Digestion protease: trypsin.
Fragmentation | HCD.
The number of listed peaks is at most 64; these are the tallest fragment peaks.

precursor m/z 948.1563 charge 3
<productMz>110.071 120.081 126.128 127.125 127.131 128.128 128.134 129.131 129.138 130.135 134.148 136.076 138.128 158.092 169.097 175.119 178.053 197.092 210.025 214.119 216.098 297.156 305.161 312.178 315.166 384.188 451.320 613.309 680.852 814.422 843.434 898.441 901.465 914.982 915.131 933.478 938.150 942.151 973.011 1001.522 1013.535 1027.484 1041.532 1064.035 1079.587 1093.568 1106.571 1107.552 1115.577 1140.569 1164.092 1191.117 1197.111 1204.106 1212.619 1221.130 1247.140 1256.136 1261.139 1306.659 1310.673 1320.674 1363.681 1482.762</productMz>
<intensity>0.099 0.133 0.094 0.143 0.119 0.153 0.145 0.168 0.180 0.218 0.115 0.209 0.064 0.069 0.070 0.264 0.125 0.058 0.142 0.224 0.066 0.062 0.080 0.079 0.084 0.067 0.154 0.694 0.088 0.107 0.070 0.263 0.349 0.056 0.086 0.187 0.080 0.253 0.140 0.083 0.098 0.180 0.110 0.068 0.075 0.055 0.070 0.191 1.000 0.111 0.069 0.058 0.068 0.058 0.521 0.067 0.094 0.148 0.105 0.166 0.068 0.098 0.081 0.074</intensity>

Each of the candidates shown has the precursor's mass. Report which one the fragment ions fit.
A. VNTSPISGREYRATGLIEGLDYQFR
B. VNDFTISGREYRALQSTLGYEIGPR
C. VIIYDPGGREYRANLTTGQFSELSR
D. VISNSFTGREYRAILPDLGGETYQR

Answer: A

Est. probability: 0.99
Assignments:
| m/z | ion |
|---|---|
| 175.12 | y1 |
| 613.31 | y4 |
| 898.44 | y7 |
| 1027.48 | y8 |
| 1140.57 | y9 |
| 1310.67 | y11 |
| 1482.76 | y13 |
| 901.47 | y15^2 |
| 1221.13 | y21^2 |
| 915.13 | y24^3 |
| 214.12 | b2 |
| 315.17 | b3 |
| 1041.53 | b10 |
| 680.85 | b12^2 |
| 973.01 | b18^2 |
| 1001.52 | b19^2 |
| 1115.58 | b21^2 |
| 1197.11 | b22^2 |
| 1261.14 | b23^2 |
| 158.09 | y1-NH3 |
| 305.16 | y2-NH3 |
| 1064.04 | y18-NH3^2 |
| 1107.55 | y19-NH3^2 |
| 1164.09 | y20-NH3^2 |
| 1212.62 | y21-NH3^2 |
| 1256.14 | y22-NH3^2 |
| 1306.66 | y23-NH3^2 |
| 1363.68 | y24-NH3^2 |
| 197.09 | b2-NH3 |
| 297.16 | b3-H2O |
| 384.19 | b4-H2O |
| 843.43 | b16-NH3^2 |
| 1106.57 | b21-H2O^2 |
| 1013.54 | a10 |
| 942.15 | parent-H2O^3 |
| 216.10 | internal-NT |
| 120.08 | immonium F |
| 136.08 | immonium Y |